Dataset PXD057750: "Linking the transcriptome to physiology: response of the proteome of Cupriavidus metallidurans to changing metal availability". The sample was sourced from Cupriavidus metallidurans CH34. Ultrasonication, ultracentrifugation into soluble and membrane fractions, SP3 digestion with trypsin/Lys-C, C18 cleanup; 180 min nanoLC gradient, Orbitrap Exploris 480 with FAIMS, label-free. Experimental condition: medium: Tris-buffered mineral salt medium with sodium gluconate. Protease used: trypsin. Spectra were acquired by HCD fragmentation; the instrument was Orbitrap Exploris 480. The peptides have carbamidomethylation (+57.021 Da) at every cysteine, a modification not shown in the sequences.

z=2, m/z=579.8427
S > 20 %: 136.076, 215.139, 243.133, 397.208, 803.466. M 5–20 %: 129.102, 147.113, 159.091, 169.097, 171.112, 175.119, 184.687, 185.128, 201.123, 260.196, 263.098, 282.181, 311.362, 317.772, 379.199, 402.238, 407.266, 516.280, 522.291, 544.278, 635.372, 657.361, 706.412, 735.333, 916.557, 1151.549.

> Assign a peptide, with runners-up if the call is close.
IELPALDFLK
ID confidence: near certain

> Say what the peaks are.
y1-H2O+ (129.102) | y1+ (147.113) | int(PA) (169.097) | int(AL) (185.128) | a2+ (215.139) | b2+ (243.133) | y2+ (260.196) | int(LPA) (282.181) | int(PALD) (397.208) | y7++ (402.238) | y3+ (407.266) | y4+ (522.291) | int(PALDF) (544.278) | y5+ (635.372) | int(PALDFL) (657.361) | y6+ (706.412) | y7+ (803.466) | y8+ (916.557)

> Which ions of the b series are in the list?
b2.

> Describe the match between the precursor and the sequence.
The m/z should be 579.8421 in theory, so the error is +1.1 ppm.

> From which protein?
Alcohol dehydrogenase, zinc-containing (Rmet_0545, Q1LQZ5), residues 286 to 295.

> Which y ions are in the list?
y1, y2, y3, y4, y5, y6, y7 and y8.